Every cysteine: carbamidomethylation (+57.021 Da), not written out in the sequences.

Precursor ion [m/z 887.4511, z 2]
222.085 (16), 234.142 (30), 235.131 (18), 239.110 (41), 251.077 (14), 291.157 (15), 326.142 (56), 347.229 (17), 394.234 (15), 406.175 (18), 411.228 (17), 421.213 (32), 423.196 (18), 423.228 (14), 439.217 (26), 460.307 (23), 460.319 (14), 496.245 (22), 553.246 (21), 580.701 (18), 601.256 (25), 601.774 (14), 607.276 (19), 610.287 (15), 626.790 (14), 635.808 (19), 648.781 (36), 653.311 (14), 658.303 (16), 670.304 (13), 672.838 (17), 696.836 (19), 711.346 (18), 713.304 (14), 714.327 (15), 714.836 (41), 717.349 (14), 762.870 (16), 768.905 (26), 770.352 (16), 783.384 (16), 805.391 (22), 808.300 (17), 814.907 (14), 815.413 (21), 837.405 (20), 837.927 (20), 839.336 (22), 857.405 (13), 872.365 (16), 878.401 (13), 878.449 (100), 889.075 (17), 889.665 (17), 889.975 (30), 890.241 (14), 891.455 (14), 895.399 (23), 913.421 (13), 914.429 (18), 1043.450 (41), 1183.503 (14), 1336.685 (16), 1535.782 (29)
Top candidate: THSLGGGTGSGMGTLLISK 0.50; alternatively THSLGGGTGSGMGTLLLSK 0.50
Annotation, taking the likeliest candidate: 234.142 is y2 | 239.110 is b2 | 326.142 is b3 | 347.229 is y3 | 411.228 is a4 | 421.213 is b4-H2O | 439.217 is b4 | 460.319 is y4 | 496.245 is b5 | 601.256 is b14++ | 610.287 is b7 | 711.346 is b8 | 805.391 is b18-H2O++ | 878.449 is parent-H2O++ | 1043.450 is b12 | 1183.503 is b14-H2O | 1535.782 is y17

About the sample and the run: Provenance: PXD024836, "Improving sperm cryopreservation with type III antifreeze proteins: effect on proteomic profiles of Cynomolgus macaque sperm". Sample conditions: organism: Macaca fascicularis; material: sperm. The protease used was trypsin. These spectra were measured on timsTOF Pro.